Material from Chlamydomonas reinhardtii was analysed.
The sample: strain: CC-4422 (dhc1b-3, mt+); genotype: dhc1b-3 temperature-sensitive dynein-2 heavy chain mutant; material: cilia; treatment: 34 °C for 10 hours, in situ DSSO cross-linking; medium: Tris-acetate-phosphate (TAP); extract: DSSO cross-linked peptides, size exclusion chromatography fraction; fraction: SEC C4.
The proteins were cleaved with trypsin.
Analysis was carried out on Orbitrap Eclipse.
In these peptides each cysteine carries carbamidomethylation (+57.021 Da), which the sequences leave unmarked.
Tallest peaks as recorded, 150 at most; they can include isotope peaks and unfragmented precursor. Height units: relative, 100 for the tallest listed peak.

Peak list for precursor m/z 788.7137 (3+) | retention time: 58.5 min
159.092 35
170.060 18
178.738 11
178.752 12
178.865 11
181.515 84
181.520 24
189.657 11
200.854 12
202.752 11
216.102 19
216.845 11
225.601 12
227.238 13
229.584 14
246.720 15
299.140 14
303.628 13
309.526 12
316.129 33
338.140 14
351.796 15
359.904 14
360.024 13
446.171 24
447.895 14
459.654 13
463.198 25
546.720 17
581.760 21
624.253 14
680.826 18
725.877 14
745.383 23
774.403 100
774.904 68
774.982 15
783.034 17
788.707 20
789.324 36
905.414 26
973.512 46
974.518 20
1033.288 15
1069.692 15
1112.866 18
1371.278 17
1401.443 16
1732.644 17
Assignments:
- 905.414: b8
- 745.383: y7
- 581.760: b10^2
- 680.826: b12^2
- 783.034: precursor-NH3^3
Hits:
#1 ADYRNDGLEQVVVCGVEGEVR (confidence 60%)
Neutral mass: 2363.119 Da